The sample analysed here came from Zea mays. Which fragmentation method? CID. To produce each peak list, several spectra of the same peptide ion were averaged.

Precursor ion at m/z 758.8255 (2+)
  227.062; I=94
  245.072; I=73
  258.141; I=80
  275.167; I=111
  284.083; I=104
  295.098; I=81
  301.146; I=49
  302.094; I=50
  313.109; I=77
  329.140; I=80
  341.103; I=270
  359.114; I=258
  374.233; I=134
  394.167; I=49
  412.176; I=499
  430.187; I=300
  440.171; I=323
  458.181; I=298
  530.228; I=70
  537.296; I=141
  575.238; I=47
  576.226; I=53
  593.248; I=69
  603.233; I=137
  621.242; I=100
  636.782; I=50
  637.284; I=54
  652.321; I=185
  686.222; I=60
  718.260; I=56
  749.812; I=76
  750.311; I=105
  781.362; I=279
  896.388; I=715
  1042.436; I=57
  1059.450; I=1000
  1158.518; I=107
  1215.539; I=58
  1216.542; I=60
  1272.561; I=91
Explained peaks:
m/z 275.167: y2
m/z 374.233: y3
m/z 537.296: y4
m/z 652.321: y5
m/z 781.362: y6
m/z 896.388: y7
m/z 1059.450: y8
m/z 530.228: y8^2+
m/z 1158.518: y9
m/z 1215.539: y10
m/z 1272.561: y11
m/z 636.782: y11^2+
m/z 245.072: b2
m/z 302.094: b3
m/z 359.114: b4
m/z 458.181: b5
m/z 621.242: b6
m/z 258.141: y2-NH3
m/z 227.062: b2-H2O
m/z 284.083: b3-H2O
m/z 341.103: b4-H2O
m/z 440.171: b5-H2O
m/z 603.233: b6-H2O
m/z 718.260: b7-H2O
m/z 430.187: a5
m/z 593.248: a6
m/z 749.812: parent-H2O^2+
m/z 329.140: DGGV internal
m/z 637.284: y11^2+ iso1
m/z 750.311: parent-H2O^2+ iso1
m/z 1216.542: y10 iso1
Ranked matches:
  EDGGVYDEDYVQK: firm, 99%
Share of listed intensity explained: 85%
Bonds covered: 10 of 12
Source protein: Polyamine oxidase 1 (MPAO1, O64411)
Position in protein: 127-139